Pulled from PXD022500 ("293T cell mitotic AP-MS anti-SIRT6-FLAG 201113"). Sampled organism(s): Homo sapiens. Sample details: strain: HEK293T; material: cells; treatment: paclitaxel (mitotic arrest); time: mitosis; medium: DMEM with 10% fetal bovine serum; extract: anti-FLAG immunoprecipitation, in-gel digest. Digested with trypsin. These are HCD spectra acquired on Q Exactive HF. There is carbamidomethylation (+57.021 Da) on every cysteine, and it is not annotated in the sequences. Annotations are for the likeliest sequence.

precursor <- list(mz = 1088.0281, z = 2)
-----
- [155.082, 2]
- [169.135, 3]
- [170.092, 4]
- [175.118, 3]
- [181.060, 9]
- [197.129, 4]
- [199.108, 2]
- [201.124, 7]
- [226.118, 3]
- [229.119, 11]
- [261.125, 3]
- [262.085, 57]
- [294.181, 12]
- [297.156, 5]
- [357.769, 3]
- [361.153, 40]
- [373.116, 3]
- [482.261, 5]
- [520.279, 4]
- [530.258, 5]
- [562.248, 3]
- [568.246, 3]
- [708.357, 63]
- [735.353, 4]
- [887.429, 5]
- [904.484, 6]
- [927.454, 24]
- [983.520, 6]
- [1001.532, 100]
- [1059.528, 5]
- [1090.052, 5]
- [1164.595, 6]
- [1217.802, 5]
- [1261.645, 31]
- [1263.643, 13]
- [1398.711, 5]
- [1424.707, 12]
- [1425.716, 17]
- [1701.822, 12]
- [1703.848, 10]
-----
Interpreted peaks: 1001.532 = y9, 708.357 = y6, 262.085 = b2, 361.153 = b3, 1261.645 = y11, 1425.716 = y12 iso1, 294.181 = internal-PPV, 1424.707 = y12, 1701.822 = y15, 1164.595 = y10, 904.484 = y8, 983.520 = y9-H2O, 297.156 = b3-CH4SO, 482.261 = y4, 520.279 = internal-PPVPE, 197.129 = internal-PV, 562.248 = internal-PETFS, 261.125 = internal-YP, 169.135 = internal-PV-CO
Call: NM(ox)VIGGYYPYPPVPETFSK
Est. probability: 99%
Elemental formula: C103H147N21O29S
Share of listed intensity explained: 75%
Bonds covered: 10 of 18
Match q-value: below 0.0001
Neutral mass: 2174.042 Da